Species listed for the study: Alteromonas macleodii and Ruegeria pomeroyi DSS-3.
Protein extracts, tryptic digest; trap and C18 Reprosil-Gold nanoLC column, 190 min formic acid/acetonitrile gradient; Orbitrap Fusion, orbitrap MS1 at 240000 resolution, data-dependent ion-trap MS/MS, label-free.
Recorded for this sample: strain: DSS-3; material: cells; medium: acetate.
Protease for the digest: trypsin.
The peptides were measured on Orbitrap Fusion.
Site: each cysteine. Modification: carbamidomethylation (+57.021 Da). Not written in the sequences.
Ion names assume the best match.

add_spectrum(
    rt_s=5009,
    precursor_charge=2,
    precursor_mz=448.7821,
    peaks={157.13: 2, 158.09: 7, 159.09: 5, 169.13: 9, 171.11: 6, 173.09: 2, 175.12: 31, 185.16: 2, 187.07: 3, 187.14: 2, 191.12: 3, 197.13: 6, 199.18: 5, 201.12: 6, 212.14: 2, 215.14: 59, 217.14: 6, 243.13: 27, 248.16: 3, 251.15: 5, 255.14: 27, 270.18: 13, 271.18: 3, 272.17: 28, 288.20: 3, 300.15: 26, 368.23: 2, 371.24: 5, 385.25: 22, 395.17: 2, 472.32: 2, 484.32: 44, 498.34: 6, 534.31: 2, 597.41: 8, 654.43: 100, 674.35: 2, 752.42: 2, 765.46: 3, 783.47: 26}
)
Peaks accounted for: y1-NH3 158.09, internal GL 171.11, y1 175.12, internal EG 187.07, a2 215.14, b2 243.13, y2-NH3 255.14, internal GLV 270.18, y2 272.17, b3 300.15, y3-NH3 368.23, y3 385.25, y4 484.32, y5 597.41, y6 654.43, y7-H2O 765.46, y7 783.47
Leading candidate: LEGLVIPR (99%)
Chemical formula: C41H73N11O11; Theoretical neutral mass: 895.5491 Da; Share of listed intensity explained: 83%; Bond coverage: 7 of 7; Source protein: Transcriptional regulator SoxR (SPO0989, Q5LUR4); Residues: 91-98; Protein's organism: Ruegeria pomeroyi; Neutral mass: 895.550 Da